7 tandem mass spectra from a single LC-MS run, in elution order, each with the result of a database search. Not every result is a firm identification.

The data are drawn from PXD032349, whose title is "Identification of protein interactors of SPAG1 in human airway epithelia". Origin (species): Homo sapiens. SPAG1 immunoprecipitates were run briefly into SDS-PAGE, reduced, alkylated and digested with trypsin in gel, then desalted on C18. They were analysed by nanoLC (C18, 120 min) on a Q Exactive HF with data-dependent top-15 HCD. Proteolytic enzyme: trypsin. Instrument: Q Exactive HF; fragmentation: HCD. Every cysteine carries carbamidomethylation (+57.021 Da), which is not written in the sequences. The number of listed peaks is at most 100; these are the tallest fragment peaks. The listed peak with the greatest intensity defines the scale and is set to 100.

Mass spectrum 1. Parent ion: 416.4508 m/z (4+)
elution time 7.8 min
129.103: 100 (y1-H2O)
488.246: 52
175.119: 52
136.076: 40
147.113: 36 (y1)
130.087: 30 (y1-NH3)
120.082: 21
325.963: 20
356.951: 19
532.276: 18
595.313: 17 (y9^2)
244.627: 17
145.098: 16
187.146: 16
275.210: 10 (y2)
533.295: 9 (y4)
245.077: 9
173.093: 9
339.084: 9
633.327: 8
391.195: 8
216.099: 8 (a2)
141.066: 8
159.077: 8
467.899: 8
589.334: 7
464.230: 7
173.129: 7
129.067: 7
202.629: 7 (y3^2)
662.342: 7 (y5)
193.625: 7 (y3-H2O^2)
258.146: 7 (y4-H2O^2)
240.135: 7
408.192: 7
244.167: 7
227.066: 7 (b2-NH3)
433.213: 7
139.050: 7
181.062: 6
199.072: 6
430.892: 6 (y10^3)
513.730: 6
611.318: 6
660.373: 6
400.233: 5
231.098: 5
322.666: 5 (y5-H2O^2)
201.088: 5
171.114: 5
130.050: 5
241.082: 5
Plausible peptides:
#1 NEETLREEEEEKK, fairly confident
Bond coverage: 7 of 12
Species: Homo sapiens
Order taken from the database: N1-E3, L5-E8

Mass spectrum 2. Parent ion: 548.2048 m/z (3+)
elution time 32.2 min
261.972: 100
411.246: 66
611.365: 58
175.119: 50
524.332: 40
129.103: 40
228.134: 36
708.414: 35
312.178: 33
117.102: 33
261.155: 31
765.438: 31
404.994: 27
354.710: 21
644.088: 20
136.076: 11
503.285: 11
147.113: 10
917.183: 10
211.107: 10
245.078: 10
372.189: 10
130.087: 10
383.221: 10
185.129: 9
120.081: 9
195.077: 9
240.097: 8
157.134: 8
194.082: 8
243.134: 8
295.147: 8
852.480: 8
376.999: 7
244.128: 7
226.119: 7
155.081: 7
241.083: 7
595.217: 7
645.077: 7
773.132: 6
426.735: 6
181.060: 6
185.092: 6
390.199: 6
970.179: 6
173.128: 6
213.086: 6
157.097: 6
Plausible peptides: not identified

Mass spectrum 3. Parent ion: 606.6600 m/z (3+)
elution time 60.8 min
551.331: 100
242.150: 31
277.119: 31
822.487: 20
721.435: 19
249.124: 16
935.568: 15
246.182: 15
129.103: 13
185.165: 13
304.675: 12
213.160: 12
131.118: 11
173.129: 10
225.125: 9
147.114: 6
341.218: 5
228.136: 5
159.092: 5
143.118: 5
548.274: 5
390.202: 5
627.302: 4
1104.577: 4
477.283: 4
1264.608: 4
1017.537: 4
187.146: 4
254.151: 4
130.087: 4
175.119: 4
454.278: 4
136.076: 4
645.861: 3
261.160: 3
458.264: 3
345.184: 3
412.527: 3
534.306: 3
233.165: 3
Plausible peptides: no reliable match

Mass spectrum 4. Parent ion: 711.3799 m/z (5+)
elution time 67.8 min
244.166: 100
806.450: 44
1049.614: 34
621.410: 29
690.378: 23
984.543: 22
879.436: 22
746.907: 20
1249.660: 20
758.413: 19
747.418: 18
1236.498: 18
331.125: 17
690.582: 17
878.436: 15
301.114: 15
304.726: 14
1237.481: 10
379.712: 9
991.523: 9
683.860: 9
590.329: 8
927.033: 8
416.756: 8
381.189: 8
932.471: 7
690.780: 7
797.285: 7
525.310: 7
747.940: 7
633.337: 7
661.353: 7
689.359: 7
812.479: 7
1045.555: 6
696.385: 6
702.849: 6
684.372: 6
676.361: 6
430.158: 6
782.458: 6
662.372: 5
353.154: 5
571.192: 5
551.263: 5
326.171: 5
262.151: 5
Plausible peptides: no reliable match

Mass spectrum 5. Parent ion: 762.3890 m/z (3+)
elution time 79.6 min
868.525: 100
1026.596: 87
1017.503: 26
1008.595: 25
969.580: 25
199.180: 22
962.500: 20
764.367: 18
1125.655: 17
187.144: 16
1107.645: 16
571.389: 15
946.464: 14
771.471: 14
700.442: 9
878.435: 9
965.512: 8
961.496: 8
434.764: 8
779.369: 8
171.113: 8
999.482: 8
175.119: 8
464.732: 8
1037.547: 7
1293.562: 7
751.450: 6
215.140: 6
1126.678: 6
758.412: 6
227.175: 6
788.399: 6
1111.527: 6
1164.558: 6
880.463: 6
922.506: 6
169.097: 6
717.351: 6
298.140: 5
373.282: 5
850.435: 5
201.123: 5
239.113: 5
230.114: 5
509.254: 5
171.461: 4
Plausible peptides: no reliable match

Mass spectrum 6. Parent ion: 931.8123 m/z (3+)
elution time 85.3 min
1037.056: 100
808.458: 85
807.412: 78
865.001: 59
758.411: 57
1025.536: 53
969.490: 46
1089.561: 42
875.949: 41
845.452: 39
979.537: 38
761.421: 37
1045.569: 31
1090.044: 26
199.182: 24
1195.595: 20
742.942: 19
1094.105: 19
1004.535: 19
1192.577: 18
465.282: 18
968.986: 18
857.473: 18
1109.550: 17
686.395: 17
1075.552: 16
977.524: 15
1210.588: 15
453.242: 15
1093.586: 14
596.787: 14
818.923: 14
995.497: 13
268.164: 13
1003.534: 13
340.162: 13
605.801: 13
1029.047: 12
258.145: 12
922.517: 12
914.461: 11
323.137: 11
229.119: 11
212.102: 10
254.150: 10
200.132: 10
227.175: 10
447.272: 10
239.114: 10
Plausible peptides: unknown

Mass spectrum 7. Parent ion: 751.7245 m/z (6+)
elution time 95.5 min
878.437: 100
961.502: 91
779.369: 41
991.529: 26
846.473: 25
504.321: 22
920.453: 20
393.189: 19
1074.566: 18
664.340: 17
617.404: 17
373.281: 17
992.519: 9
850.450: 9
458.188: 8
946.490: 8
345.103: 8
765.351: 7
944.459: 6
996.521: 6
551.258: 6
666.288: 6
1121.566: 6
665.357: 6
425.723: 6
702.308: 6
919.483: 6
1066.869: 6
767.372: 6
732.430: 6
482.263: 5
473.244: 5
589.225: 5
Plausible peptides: no confident match